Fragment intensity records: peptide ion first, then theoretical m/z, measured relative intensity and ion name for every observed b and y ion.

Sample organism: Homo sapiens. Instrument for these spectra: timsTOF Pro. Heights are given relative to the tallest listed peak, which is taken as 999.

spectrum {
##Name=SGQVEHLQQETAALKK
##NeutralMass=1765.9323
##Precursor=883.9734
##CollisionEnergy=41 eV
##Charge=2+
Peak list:
372.1878(999) [b4+]
275.2078(696) [y2+]
638.2892(651) [b6+]
1016.5735(528) [y9+]
530.3661(505) [y5+]
388.2918(393) [y3+]
1492.7390(393) [b14+]
760.4564(314) [y7+]
751.3734(303) [b7+]
888.5149(303) [y8+]
1395.7590(292) [y12+]
459.3289(270) [y4+]
501.2303(270) [b5+]
879.4319(225) [b8+]
1136.5331(135) [b10+]
}

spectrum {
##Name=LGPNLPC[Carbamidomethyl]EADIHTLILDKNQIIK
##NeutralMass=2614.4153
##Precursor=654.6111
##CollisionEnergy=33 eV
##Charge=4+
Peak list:
649.9058(999) [y11++]
372.2423(854) [y6++]
1061.0723(747) [y18++]
382.2085(592) [b4+]
752.3760(592) [b7+]
952.4557(543) [b9+]
659.3165(466) [b12++]
971.5884(407) [y8+]
718.4352(388) [y12++]
542.8398(359) [y9++]
858.5043(340) [y7+]
495.2926(116) [b5+]
615.3824(97) [y5+]
1012.5459(97) [y17++]
}

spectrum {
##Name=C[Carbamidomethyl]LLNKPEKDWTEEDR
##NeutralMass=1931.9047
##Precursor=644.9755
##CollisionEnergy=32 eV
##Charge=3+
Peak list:
950.3850(999) [y7+]
649.2787(741) [y5+]
822.3903(696) [b13++]
652.7913(681) [y10++]
835.3581(651) [y6+]
419.1885(469) [y3+]
1304.5753(469) [y10+]
387.2061(439) [b3+]
274.1220(379) [b2+]
548.2311(303) [y4+]
830.4023(303) [y13++]
}

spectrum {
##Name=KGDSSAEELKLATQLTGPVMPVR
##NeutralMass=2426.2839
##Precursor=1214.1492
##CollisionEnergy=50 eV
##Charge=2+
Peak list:
698.4018(999) [y6+]
856.4709(975) [y8+]
388.1827(950) [b4+]
1097.6135(877) [y10+]
755.4233(707) [y7+]
969.5550(609) [y9+]
1045.5160(585) [b10+]
917.4211(560) [b9+]
502.2806(512) [y4+]
1198.6613(292) [y11+]
1229.6372(268) [b12+]
371.2401(244) [y3+]
675.2944(244) [b7+]
1269.6984(244) [y12+]
}

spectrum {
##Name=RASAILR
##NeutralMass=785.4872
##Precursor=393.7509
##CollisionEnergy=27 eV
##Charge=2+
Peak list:
499.2987(999) [b5+]
630.3933(483) [y6+]
386.2146(389) [b4+]
559.3562(342) [y5+]
612.3828(333) [b6+]
401.2871(324) [y3+]
472.3242(220) [y4+]
288.2030(155) [y2+]
315.1775(131) [b3+]
}

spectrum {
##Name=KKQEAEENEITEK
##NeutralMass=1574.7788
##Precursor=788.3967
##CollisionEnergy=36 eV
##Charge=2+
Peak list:
257.1972(999) [b2+]
1086.5062(491) [b9+]
957.4636(473) [b8+]
1319.5962(210) [y11+]
514.2984(175) [b4+]
1062.4950(175) [y9+]
1191.5376(175) [y10+]
}

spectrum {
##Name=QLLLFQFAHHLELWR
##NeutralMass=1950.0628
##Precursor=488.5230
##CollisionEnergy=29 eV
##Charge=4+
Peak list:
474.2823(999) [y3+]
855.4673(846) [y13++]
716.4090(775) [y5+]
604.8198(734) [y9++]
427.2376(714) [y6++]
495.7670(662) [y7++]
853.4679(652) [y6+]
242.1499(612) [b2+]
531.2856(612) [y8++]
990.5268(489) [y7+]
743.4451(418) [b6+]
1208.6323(408) [y9+]
361.1983(398) [y2+]
355.2340(387) [b3+]
742.3833(357) [y11++]
668.8491(224) [y10++]
468.3181(122) [b4+]
603.3250(112) [y4+]
1061.5640(112) [y8+]
}

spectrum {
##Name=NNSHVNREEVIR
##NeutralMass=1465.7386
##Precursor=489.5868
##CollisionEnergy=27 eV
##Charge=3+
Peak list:
619.8336(999) [y10++]
507.7882(944) [y8++]
576.3176(761) [y9++]
676.8551(756) [y11++]
458.2540(585) [y7++]
951.4391(420) [b8+]
229.0931(320) [b2+]
387.2714(248) [y3+]
645.3566(215) [y5+]
516.3140(127) [y4+]
552.2525(55) [b5+]
}

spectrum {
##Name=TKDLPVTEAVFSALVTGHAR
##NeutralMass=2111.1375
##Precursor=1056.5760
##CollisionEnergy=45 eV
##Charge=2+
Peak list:
458.2609(999) [b4+]
911.5057(986) [y9+]
383.2150(855) [y3+]
541.2841(815) [y5+]
1228.6797(749) [y12+]
1157.6426(644) [y11+]
753.4366(592) [y7+]
1058.5741(460) [y10+]
640.3525(421) [y6+]
755.4298(408) [b7+]
654.3821(394) [b6+]
345.1768(368) [b3+]
955.5095(355) [b9+]
1054.5779(329) [b10+]
440.2365(302) [y4+]
1288.6783(184) [b12+]
555.3137(131) [b5+]
824.4737(131) [y8+]
884.4724(131) [b8+]
}

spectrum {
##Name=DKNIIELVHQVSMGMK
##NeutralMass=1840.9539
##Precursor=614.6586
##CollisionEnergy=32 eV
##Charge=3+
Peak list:
459.2202(999) [y8++]
686.3598(932) [y12++]
652.3157(696) [y6+]
508.7544(595) [y9++]
742.9018(550) [y13++]
584.3402(539) [b5+]
799.9233(517) [y14++]
645.3643(488) [b11++]
335.1747(477) [y3+]
358.1721(443) [b3+]
917.4332(415) [y8+]
1016.5016(393) [y9+]
595.8300(387) [b10++]
629.8177(382) [y11++]
244.1292(342) [b2+]
565.2964(342) [y10++]
553.2473(326) [y5+]
1062.5942(326) [b9+]
471.2562(314) [b4+]
782.9113(286) [b14++]
278.1533(281) [y2+]
688.8802(275) [b12++]
531.8007(253) [b9++]
466.2152(241) [y4+]
780.3743(230) [y7+]
826.4669(230) [b7+]
713.3828(191) [b6+]
925.5353(140) [b8+]
1129.5857(123) [y10+]
1258.6283(123) [y11+]
1289.7212(123) [b11+]
}

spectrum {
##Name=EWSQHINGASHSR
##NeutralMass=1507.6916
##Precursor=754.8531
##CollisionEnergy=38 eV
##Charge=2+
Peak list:
841.4275(999) [y8+]
728.3434(765) [y7+]
486.2419(410) [y4+]
614.3005(364) [y6+]
557.2791(324) [y5+]
403.1612(274) [b3+]
668.2787(274) [b5+]
781.3628(230) [b6+]
1193.5770(225) [y11+]
1106.5449(216) [y10+]
399.2099(185) [y3+]
952.4272(180) [b8+]
531.2198(175) [b4+]
262.1510(112) [y2+]
316.1292(108) [b2+]
978.4864(59) [y9+]
}